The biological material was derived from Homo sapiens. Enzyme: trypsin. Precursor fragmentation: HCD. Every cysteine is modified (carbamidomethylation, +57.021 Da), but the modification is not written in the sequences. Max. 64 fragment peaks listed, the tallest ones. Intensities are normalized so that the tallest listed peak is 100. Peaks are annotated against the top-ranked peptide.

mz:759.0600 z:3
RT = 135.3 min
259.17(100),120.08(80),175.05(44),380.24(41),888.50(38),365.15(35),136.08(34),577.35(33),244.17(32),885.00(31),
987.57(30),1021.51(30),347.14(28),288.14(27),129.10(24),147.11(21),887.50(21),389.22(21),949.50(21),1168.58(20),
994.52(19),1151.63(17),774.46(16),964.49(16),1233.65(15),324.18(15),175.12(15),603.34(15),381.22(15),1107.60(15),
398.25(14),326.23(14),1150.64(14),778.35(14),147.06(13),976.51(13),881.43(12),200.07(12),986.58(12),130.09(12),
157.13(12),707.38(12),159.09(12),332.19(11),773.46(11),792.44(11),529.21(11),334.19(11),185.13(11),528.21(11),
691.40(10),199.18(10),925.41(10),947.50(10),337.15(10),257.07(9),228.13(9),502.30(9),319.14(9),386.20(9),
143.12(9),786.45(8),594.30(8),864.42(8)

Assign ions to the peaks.
- 120.08: imm(F)
- 129.10: y1-H2O
- 130.09: y1-NH3
- 147.06: a1
- 147.11: y1
- 175.05: b1
- 244.17: y2
- 288.14: b2
- 334.19: internal PVH
- 381.22: y3
- 577.35: y5
- 691.40: y6
- 792.44: y7
- 864.42: b7-NH3
- 881.43: b7
- 964.49: y9
- 976.51: b8-H2O
- 994.52: b8
- 1021.51: y10
- 1107.60: b9
- 1168.58: y11

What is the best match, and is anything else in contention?
(+43.01)-MLINQHTLLFGGDTNPVHPK
ID confidence: firm, 99%

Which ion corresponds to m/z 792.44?
m/z: 792.44 | Ion: y7 | Description: the last 7 residues (TNPVHPK), charge 1+

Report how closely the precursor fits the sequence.
Calc. m/z 759.0599, error +0.1 ppm.

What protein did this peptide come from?
[Pyruvate dehydrogenase (acetyl-transferring)] kinase isozyme 3, mitochondrial (PDK3, Q15120), residues 163 to 182.

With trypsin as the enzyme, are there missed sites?
None.